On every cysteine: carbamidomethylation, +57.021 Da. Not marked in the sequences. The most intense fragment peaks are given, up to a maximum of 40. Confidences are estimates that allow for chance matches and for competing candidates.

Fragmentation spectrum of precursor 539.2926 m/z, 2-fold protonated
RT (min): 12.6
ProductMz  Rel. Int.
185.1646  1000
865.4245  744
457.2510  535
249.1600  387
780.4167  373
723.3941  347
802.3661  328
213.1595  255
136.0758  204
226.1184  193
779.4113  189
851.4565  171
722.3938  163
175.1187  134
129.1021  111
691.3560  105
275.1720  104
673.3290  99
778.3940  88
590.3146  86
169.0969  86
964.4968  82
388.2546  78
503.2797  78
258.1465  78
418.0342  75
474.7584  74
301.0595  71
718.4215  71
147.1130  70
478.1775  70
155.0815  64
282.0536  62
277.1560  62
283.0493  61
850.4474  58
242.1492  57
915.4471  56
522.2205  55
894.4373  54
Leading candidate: LVSSTSDLQK (prob. 99%)
Error: -0.7 ppm
Bond coverage: 9 of 9
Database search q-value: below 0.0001
Species: Bos taurus
Measured neutral mass: 1076.571 Da
Residues whose order the peaks leave open: none
Identified fragments: {"a2": 185.1646, "y8": 865.4245, "b2": 213.1595, "y1-H2O": 129.1021, "y6": 691.3560, "y2": 275.1720, "y7": 778.3940, "y5": 590.3146, "y9": 964.4968, "y3": 388.2546, "y4": 503.2797, "y2-NH3": 258.1465, "y1": 147.1130}
Further peaks fit a co-eluting peptide: YIETDPANR (2+), giving y1 175.1187, b2 277.1560, y4 457.2510, y6 673.3290, y7 802.3661, y8 915.4471

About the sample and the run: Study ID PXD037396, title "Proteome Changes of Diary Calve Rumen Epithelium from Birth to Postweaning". Species of origin: Bos taurus. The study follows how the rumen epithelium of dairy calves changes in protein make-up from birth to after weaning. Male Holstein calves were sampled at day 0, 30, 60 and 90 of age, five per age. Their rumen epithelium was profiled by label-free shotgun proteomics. The sample: strain: Holstein; material: rumen epithelium. Proteins were cut into peptides with trypsin. Tandem mass spectra were obtained on Q Exactive HF by means of HCD fragmentation.